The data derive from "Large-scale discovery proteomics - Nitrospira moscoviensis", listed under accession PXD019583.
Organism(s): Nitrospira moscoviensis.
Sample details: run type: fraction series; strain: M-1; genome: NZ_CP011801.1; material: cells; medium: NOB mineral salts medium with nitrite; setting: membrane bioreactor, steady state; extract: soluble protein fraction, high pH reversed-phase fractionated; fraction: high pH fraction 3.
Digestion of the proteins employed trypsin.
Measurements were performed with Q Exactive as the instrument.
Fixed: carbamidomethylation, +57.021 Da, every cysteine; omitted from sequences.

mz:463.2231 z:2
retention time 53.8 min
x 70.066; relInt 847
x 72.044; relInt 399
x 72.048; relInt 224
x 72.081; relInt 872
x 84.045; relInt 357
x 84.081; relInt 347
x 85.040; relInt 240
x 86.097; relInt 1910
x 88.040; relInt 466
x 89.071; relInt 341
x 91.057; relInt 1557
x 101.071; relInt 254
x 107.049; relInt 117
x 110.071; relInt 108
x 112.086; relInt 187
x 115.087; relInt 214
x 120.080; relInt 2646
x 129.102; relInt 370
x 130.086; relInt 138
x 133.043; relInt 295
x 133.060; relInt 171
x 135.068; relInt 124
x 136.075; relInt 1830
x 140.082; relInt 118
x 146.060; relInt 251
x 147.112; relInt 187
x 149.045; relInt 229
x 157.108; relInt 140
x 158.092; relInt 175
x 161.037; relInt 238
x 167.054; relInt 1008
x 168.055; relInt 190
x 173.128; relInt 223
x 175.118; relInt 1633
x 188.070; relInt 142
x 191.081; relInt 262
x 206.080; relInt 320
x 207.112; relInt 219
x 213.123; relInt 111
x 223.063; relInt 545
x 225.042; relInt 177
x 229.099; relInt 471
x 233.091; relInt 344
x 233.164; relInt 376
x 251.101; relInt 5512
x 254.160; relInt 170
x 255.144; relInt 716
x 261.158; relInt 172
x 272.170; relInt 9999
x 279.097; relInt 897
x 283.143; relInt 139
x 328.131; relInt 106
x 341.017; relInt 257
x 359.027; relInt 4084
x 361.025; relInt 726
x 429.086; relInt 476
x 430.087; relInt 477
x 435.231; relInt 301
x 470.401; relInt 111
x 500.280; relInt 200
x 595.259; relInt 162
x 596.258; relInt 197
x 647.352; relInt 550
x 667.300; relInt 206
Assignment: DYFLDPR
Confidence: 0.95
Mods: none
Formula: C43H60N10O13
Error: -2.7 ppm
Bond coverage: 4 of 6
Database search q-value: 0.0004
Source protein: Outer membrane protein assembly factor BamA (NITMOv2_3540, A0A0K2GH52)
Residues: 595-601
Precursor neutral mass: 924.432 Da
Residues whose order the peaks leave open: D1-Y2, L4-D5
What each peak is:
70.066 imm(P)
86.097 imm(L/I)
88.040 a1
112.086 imm(R-NH3)
120.080 imm(F)
136.075 imm(Y)
157.108 y1-H2O
158.092 y1-NH3
175.118 y1
233.164 internal FL-CO
251.101 a2
254.160 y2-H2O
255.144 y2-NH3
261.158 internal FL
272.170 y2
279.097 b2
500.280 y4
647.352 y5